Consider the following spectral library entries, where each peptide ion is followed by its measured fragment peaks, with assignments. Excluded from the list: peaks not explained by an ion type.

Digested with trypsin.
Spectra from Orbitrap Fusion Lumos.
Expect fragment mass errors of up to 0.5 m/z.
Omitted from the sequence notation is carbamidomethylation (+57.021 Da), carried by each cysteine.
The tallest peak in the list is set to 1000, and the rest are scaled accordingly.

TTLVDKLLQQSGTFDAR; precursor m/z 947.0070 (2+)
mz 120.1 intensity 257 imm F;
mz 175.1 intensity 306 y1 or a2;
mz 185.2 intensity 453 b2-H2O;
mz 246.2 intensity 1000 y2;
mz 298.1 intensity 492 b3-H2O;
mz 316.2 intensity 352 b3;
mz 397.3 intensity 230 b4-H2O;
mz 415.4 intensity 249 b4;
mz 658.5 intensity 276 b6;
mz 753.4 intensity 602 y7;
mz 771.4 intensity 550 b7;
mz 789.4 intensity 310 y14++;
mz 846.1 intensity 354 y15++;
mz 881.5 intensity 412 y8;
mz 884.5 intensity 429 b8;
mz 938.2 intensity 895 precursor-H2O++;
mz 1009.3 intensity 516 y9;
mz 1122.4 intensity 694 y10;
mz 1235.6 intensity 266 y11
Confidence: very high

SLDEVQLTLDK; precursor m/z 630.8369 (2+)
mz 129.2 intensity 81 y1-H2O;
mz 147.2 intensity 93 y1;
mz 173.2 intensity 1000 a2;
mz 183.2 intensity 46 b2-H2O;
mz 201.2 intensity 312 b2;
mz 244.2 intensity 36 y2-H2O;
mz 245.2 intensity 152 y2-NH3;
mz 262.3 intensity 98 y2;
mz 298.2 intensity 53 b3-H2O;
mz 316.2 intensity 172 b3;
mz 358.4 intensity 34 y3-NH3;
mz 375.3 intensity 102 y3;
mz 427.2 intensity 42 b4-H2O;
mz 445.2 intensity 71 b4;
mz 476.3 intensity 187 y4;
mz 516.3 intensity 48 a5;
mz 544.4 intensity 34 b5;
mz 571.4 intensity 48 y5-H2O;
mz 589.4 intensity 135 y5;
mz 699.5 intensity 55 y6-H2O;
mz 700.4 intensity 92 y6-NH3;
mz 717.5 intensity 188 y6;
mz 816.5 intensity 188 y7;
mz 945.6 intensity 120 y8;
mz 1042.7 intensity 34 y9-H2O;
mz 1060.6 intensity 378 y9;
mz 1061.6 intensity 59 y9 isotope
Confidence: very high

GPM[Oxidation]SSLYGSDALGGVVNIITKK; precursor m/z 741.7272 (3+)
mz 127.1 intensity 308 a2;
mz 129.1 intensity 697 y1-H2O;
mz 136.1 intensity 831 imm Y;
mz 147.2 intensity 274 y1;
mz 155.1 intensity 259 b2;
mz 258.3 intensity 280 y2-NH3;
mz 302.2 intensity 254 b3;
mz 376.3 intensity 459 y3;
mz 389.2 intensity 264 b4;
mz 489.3 intensity 452 y4;
mz 571.4 intensity 482 y11++;
mz 589.2 intensity 307 b6;
mz 716.4 intensity 403 y6;
mz 717.4 intensity 223 y6 isotope;
mz 724.3 intensity 288 a7;
mz 752.4 intensity 237 b7;
mz 815.5 intensity 539 y7;
mz 816.5 intensity 266 y7 isotope;
mz 918.3 intensity 385 y18++;
mz 961.7 intensity 384 y19++;
mz 971.7 intensity 357 y9;
mz 1028.7 intensity 1000 y10;
mz 1029.6 intensity 609 y10 isotope;
mz 1082.5 intensity 246 b11
Confidence: very high

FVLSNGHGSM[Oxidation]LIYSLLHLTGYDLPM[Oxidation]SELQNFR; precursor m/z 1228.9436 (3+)
mz 110.2 intensity 1000 imm H;
mz 120.0 intensity 190 imm F;
mz 175.1 intensity 318 y1;
mz 219.2 intensity 497 a2;
mz 247.1 intensity 829 b2;
mz 322.3 intensity 188 y2;
mz 360.2 intensity 215 b3;
mz 429.2 intensity 173 b4-H2O;
mz 436.3 intensity 191 y3;
mz 580.4 intensity 241 b11++;
mz 601.4 intensity 168 b6-NH3;
mz 636.8 intensity 199 b12++;
mz 660.3 intensity 168 y5-NH3;
mz 677.4 intensity 167 y5;
mz 718.5 intensity 172 b13++;
mz 727.4 intensity 376 a7;
mz 755.4 intensity 274 b7;
mz 893.4 intensity 245 y7;
mz 900.7 intensity 186 y15++;
mz 929.8 intensity 303 y23+++;
mz 943.8 intensity 803 b17++;
mz 969.4 intensity 452 y16++;
mz 1000.4 intensity 418 b18++;
mz 1050.6 intensity 172 b19++;
mz 1126.0 intensity 194 y19++;
mz 1137.7 intensity 734 y9;
mz 1138.7 intensity 429 y9 isotope;
mz 1218.3 intensity 327 b22++;
mz 1250.6 intensity 267 y10;
mz 1272.6 intensity 224 b12
Confidence: very high

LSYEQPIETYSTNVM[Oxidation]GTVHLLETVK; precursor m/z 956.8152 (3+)
mz 129.1 intensity 335 y1-H2O;
mz 136.2 intensity 1000 imm Y;
mz 147.1 intensity 322 y1;
mz 173.2 intensity 263 a2;
mz 183.2 intensity 404 b2-H2O;
mz 201.2 intensity 280 b2;
mz 346.2 intensity 482 b3-H2O;
mz 347.3 intensity 240 y3;
mz 364.2 intensity 181 b3;
mz 476.3 intensity 179 y4;
mz 493.2 intensity 354 b4;
mz 589.5 intensity 242 y5;
mz 603.4 intensity 177 b5-H2O or y16+++;
mz 621.4 intensity 243 b5;
mz 702.4 intensity 233 y6;
mz 839.5 intensity 333 y7;
mz 904.7 intensity 180 y16++;
mz 938.5 intensity 179 y8;
mz 1019.5 intensity 231 y18++;
mz 1096.7 intensity 279 y10;
mz 1097.7 intensity 179 y10 isotope;
mz 1124.8 intensity 502 y20++;
mz 1179.8 intensity 185 y21-H2O++;
mz 1243.7 intensity 211 y11
Confidence: very high